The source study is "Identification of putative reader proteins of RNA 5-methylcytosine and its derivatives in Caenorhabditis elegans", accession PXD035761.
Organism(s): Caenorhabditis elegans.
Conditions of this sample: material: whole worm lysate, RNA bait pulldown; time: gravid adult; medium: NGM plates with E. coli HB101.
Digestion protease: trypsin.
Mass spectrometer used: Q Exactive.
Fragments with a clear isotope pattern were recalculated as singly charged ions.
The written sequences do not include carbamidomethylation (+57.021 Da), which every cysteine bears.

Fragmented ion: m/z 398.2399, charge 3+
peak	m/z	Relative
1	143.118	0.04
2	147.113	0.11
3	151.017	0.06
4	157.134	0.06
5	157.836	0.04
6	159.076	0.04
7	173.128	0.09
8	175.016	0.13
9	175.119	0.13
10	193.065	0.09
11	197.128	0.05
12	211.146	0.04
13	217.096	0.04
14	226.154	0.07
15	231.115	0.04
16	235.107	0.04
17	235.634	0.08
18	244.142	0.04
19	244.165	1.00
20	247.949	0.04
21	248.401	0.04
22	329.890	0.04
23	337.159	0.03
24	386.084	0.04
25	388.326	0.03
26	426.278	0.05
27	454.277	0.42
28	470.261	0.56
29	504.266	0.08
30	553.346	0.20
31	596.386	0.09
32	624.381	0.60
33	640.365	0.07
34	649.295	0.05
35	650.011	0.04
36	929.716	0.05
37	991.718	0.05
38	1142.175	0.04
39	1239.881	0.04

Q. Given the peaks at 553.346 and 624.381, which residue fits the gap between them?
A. They sit 71.035 apart, and that matches alanine (A) (residue mass 71.037).

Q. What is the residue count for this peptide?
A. It has 11 residues.

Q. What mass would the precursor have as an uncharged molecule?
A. (m/z − 1.00728) × 3 = 1191.698 Da.

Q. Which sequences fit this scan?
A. SRPIVAVPEPK
Assignment confidence: 99%

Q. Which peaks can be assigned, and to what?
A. 147.113 -> y1 +K; 244.165 -> y2 +P; 470.261 -> y4 +PE; 235.634 -> y4 2+; 640.365 -> y6 +AV; 244.142 -> b2 +SR; 454.277 -> b4 +PI; 553.346 -> b5 +V; 624.381 -> b6 +A; 226.154 -> y2-H2O; 596.386 -> a6; 197.128 -> int VP; 211.146 -> int PI

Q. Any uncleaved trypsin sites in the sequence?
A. None.

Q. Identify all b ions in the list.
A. b2, b4, b5 and b6.

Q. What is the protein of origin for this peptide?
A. Dynactin subunit 1 (dnc-1, E2JKZ0), residues 1328 to 1338.

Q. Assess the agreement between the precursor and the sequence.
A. Computed m/z 398.2398, giving +0.3 ppm error.